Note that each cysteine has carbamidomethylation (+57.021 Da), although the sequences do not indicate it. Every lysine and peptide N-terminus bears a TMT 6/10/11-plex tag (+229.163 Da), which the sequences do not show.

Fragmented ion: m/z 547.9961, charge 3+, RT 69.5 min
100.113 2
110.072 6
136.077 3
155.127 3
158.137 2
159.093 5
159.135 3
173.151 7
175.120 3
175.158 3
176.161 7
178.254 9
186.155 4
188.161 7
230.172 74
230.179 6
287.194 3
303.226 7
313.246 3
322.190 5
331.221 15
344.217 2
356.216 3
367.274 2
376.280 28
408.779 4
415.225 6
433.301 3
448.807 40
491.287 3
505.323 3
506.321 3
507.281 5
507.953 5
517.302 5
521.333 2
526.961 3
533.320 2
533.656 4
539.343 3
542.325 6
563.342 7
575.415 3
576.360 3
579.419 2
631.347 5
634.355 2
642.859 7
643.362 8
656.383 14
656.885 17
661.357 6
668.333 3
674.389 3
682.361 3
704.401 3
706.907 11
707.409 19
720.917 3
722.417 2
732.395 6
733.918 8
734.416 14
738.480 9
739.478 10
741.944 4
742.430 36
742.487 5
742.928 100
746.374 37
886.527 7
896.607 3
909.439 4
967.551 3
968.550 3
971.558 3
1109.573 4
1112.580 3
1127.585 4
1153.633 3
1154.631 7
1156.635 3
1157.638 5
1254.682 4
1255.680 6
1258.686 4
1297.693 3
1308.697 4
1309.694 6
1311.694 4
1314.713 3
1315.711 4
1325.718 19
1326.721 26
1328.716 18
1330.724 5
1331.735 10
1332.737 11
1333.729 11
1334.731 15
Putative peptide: TWNDYKK
Reliability: 99%
Modifications: only the fixed ones; Formula: C68[13C]12H123N14[15N]3O19; Error: +10.3 ppm; Bond coverage: 6 of 6; From protein: Transcriptional regulator, XRE family (Dhaf_4562, B8FWR5); Residues: 4-10; Species: Desulfitobacterium hafniense; Precursor neutral mass: 1640.966 Da; Residues the ladder does not order: none
Fragment ions: 136.08 -> immonium Y, 159.09 -> immonium W, 230.17 -> whole tag, 303.23 -> a1, 331.22 -> b1, 367.27 -> y2 2+, 376.28 -> y1, 448.81 -> y3 2+, 506.32 -> y4 2+, 517.30 -> b2, 542.33 -> prec-NH3 3+, 563.34 -> y5 2+, 631.35 -> b3, 656.38 -> y6 2+, 656.89 -> y6 2+ isotope, 746.37 -> b4, 896.61 -> y3, 909.44 -> b5

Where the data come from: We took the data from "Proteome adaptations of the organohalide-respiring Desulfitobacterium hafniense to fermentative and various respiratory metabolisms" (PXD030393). Biological source: Desulfitobacterium hafniense DCB-2. The protein sample was treated with trypsin for digestion. The spectra come from Orbitrap Fusion Lumos, and fragmentation was by HCD.